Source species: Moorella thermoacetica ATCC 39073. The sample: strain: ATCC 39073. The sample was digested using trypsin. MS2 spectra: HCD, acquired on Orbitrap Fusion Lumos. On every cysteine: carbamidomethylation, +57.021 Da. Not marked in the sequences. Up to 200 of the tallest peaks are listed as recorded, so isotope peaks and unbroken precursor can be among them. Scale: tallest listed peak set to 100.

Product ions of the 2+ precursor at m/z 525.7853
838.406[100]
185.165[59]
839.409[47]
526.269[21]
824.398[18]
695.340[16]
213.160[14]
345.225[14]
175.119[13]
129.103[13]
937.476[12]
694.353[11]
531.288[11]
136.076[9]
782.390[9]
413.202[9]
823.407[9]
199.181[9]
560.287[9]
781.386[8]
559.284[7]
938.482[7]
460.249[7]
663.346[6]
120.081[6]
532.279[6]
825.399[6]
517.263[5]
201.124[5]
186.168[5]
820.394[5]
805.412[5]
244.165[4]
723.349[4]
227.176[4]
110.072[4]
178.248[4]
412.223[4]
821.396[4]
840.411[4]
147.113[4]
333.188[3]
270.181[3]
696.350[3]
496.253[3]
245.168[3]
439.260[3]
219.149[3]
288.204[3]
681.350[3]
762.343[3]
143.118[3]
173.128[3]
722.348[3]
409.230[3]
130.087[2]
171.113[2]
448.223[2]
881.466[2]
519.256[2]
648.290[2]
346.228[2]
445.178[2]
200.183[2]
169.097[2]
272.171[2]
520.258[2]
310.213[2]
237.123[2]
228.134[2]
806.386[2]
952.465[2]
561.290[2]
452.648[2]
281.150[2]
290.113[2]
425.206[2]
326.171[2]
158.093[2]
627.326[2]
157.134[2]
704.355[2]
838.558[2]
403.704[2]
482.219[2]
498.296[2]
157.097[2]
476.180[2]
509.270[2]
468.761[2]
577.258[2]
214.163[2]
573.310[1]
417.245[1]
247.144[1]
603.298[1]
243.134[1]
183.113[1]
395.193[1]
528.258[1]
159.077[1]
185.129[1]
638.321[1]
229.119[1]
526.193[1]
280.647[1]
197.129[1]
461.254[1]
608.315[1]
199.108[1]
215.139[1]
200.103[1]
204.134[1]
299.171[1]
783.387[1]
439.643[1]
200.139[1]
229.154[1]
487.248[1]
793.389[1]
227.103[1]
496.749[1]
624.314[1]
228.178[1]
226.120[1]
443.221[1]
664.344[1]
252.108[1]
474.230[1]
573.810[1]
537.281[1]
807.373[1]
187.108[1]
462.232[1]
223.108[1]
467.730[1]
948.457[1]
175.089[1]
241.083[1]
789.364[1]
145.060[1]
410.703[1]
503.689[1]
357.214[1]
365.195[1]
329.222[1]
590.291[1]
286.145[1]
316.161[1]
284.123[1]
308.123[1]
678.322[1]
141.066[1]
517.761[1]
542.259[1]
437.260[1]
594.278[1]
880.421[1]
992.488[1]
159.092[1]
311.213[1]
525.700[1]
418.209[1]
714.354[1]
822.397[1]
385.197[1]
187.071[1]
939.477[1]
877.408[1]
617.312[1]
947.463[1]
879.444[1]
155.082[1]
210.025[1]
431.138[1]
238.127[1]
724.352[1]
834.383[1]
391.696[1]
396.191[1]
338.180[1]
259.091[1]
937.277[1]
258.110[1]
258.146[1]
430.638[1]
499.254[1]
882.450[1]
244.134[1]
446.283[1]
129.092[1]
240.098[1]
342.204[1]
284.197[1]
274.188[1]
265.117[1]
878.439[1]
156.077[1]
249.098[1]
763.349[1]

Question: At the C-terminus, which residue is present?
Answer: Arginine [R].

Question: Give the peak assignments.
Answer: 175.119 = y1, 274.188 = y2, 345.225 = y3, 460.249 = y4, 531.288 = y5, 694.353 = y6, 781.386 = y7, 838.406 = y8, 937.476 = y9, 213.160 = b2, 270.181 = b3, 357.214 = b4, 158.093 = y1-17, 443.221 = y4-17, 820.394 = y8-18, 410.703 = y8-18^2+, 185.165 = a2, 129.103 = internal VG-28, 143.118 = internal AV-28, 145.060 = internal GS, 157.097 = internal VG, 159.077 = internal AD-28, 171.113 = internal AV, 187.071 = internal AD, 258.110 = internal ADA, 290.113 = internal GSY-18, 308.123 = internal GSY, 136.076 = imm. Y, 186.168 = a2 M+1, 214.163 = b2 M+1, 346.228 = y3 M+1, 461.254 = y4 M+1, 821.396 = y8-18 M+1, 822.397 = y8-18 M+2, 839.409 = y8 M+1, 840.411 = y8 M+2, 938.482 = y9 M+1

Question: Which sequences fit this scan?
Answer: LVGSYADAVR
ID confidence: very strong, 99%
Apparently also in the isolation window: QHSIAATDVAVQVTGSQPHR (4+), giving 409.230 = y3, 537.281 = b5, 608.315 = b6, 782.390 = y7